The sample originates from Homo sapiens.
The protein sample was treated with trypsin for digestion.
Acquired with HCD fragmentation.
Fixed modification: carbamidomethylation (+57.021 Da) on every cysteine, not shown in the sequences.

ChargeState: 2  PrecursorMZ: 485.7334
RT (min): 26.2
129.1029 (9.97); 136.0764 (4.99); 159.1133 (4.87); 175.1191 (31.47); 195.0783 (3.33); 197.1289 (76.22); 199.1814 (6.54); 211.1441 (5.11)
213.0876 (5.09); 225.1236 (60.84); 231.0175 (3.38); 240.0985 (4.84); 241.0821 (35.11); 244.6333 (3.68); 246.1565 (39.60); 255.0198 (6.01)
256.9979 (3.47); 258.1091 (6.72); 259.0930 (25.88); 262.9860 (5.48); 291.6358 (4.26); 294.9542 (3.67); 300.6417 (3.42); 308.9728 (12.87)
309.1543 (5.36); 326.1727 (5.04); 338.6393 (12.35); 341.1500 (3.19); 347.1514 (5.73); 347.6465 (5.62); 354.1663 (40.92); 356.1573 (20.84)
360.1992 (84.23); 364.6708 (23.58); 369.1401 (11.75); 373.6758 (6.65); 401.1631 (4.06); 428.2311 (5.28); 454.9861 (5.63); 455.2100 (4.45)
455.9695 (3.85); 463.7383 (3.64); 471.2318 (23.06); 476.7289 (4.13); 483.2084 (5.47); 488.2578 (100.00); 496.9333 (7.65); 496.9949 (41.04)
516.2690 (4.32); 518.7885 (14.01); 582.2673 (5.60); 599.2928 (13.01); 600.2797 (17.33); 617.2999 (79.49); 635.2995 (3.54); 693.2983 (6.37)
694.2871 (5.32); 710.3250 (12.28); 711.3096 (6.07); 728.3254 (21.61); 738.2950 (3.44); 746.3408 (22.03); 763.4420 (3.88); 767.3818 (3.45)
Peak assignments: 175.1191 (y(1)), 246.1565 (y(2)), 360.1992 (y(3)), 488.2578 (y(4)), 244.6333 (y(4)²⁺), 617.2999 (y(5)), 309.1543 (y(5)²⁺), 746.3408 (y(6)), 373.6758 (y(6)²⁺), 225.1236 (b(2)), 354.1663 (b(3)), 483.2084 (b(4)), 471.2318 (y(4)-NH3), 599.2928 (y(5)-H2O), 600.2797 (y(5)-NH3), 300.6417 (y(5)-NH3²⁺), 364.6708 (y(6)-H2O²⁺), 197.1289 (a(2)), 326.1727 (a(3)), 476.7289 (prec-H2O²⁺), 240.0985 (internal EQ-H2O), 241.0821 (internal EE-H2O), 258.1091 (internal EQ), 259.0930 (internal EE)
Proposed peptide: (pyro)-QLEEQNAR [0.99]
Formula: C39H63N13O16
Calculated monoisotopic mass: 969.4516 Da
Explained intensity: 70%
Cleavages seen: 6 of 7
Protein match: Dynactin subunit 1 (DCTN1, Q14203)
Residues: 362-369
Protein's organism: Homo sapiens
Neutral mass: 969.452 Da
Stretches of unproven order: Q1-L2